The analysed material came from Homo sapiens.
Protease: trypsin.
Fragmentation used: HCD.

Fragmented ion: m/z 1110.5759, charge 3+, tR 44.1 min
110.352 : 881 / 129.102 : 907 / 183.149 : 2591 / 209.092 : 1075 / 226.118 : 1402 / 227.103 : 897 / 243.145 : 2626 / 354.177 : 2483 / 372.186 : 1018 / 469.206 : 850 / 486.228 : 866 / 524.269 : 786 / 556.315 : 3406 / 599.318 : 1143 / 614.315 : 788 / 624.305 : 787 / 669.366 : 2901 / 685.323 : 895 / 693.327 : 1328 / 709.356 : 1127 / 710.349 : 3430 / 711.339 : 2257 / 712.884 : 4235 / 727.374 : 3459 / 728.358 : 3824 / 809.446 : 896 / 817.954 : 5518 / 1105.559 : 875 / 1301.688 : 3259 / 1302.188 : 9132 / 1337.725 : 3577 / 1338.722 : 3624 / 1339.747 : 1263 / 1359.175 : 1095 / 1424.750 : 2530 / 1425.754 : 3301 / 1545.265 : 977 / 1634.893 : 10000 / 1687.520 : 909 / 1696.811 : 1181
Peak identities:
| m/z | ion |
|---|---|
| 556.315 | y9++ |
| 1337.725 | y11 +PE |
| 669.366 | y11++ |
| 1424.750 | y12 +S |
| 712.884 | y12++ |
| 1634.893 | y14 +PI |
| 817.954 | y14++ |
| 1301.688 | y24++ |
| 243.145 | b2 +NK |
| 372.186 | b3 +E |
| 486.228 | b4 +N |
| 599.318 | b5 +L |
| 728.358 | b6 +Q(deam) |
| 129.102 | y1-H2O |
| 809.446 | y14-NH3++ |
| 226.118 | b2-NH3 |
| 354.177 | b3-H2O |
| 469.206 | b4-NH3 |
| 710.349 | b6-H2O |
| 711.339 | b6-NH3 |
| 227.103 | int(Q(deam)P) |
| 524.269 | int(PISPE) |
| 1302.188 | y24++ isotope |
| 1338.722 | y11 isotope |
| 1425.754 | y12 isotope |
First choice: NKENLQ(deam)PQSSGVQGQVPISPEPLQRPEMLK
P(correct): 35%
Alternative assignments: NKENLQPQSSGVQGQ(deam)VPISPEPLQRPEMLK (confidence 20%); NKENLQPQSSGVQ(deam)GQVPISPEPLQRPEMLK (confidence 20%); NKENLQPQ(deam)SSGVQGQVPISPEPLQRPEMLK (confidence 15%)
The site of the modification is ambiguous.
Protein match: CUE domain-containing protein 2 (CUEDC2, Q9H467)
Position in protein: 92-121
Protein's organism: Homo sapiens
Precursor neutral mass: 3328.706 Da